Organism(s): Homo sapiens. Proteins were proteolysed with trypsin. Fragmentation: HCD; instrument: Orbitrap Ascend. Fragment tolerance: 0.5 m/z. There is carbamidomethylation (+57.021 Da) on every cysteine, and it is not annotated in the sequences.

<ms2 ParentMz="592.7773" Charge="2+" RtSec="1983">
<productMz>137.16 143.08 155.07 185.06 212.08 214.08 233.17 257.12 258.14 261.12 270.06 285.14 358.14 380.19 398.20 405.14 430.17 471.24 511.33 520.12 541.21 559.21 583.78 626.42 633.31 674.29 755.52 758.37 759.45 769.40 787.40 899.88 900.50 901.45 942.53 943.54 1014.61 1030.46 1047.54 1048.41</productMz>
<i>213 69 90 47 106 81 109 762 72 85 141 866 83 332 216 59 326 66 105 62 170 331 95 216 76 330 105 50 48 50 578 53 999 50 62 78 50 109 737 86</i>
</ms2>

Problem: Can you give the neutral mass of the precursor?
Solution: 1183.540 Da, found by subtracting 1.00728 from the m/z and multiplying the difference by 2.

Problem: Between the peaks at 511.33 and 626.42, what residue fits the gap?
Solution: The gap amounts to 115.09; the matching residue is aspartate (D) at residue mass 115.03.

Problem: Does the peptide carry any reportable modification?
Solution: The answer is yes: a heavy SILAC label on K9.

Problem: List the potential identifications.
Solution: HFILDECDK(+8.01) [near certain, 99%]

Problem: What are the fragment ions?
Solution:
900.50: y7
285.14: b2
257.12: a2
1047.54: y8
787.40: y6
380.19: b3-H2O
559.21: y4
674.29: y5
430.17: y3
626.42: b5
398.20: b3
137.16: y1-H2O
541.21: y4-H2O
270.06: y2
1030.46: b8
511.33: b4
755.52: b6
583.78: precursor-H2O²⁺
155.07: y1
1048.41: y8 iso1
769.40: y6-H2O
901.45: y7 iso1

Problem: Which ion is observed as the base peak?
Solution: m/z 900.50 is y7: the last 7 residues (ILDECDK), charge 1+.

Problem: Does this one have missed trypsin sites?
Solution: It has none.

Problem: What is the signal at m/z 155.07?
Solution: m/z 155.07 is identified as y1, representing the last residue (K), charge 1+.

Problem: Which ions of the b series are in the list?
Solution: b2, b3, b4, b5, b6 and b8.